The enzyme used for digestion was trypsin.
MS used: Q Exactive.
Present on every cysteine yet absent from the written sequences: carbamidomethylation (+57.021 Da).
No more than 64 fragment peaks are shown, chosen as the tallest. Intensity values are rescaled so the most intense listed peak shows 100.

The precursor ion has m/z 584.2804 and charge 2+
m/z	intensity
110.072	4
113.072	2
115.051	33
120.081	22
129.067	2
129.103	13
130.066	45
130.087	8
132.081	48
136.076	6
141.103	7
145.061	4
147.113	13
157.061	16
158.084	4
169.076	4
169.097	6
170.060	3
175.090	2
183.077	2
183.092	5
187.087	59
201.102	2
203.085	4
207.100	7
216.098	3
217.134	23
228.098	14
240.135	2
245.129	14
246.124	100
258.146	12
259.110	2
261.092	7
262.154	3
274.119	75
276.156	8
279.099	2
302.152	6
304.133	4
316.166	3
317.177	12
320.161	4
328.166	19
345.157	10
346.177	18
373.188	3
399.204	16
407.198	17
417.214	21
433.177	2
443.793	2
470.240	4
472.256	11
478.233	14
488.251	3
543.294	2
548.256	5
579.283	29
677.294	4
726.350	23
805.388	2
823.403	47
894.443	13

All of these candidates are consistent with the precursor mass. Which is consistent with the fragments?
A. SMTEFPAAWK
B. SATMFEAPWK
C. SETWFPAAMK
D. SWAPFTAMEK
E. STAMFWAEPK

SWAPFTAMEK, labeled D.

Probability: 0.99
Assignments:
a2	246.124
b2	274.119
y7	823.403
y5	579.283
PF-28 internal	217.134
y6	726.350
F immonium	120.081
APFT internal	417.214
PFT-18 internal	328.166
PFT internal	346.177
y3	407.198
y4	478.233
PF internal	245.129
y1	147.113
y8	894.443
y1-18	129.103
y2-18	258.146
b3	345.157
y2	276.156
y1-17	130.087
AP-28 internal	141.103
ME internal	261.092
AP internal	169.097
FTA-18 internal	302.152
PFTAM internal	548.256
PFTAME internal	677.294
AM internal	203.085
FTA internal	320.161
TAM internal	304.133
APF internal	316.166
y7-18	805.388
TAME internal	433.177
AM-28 internal	175.090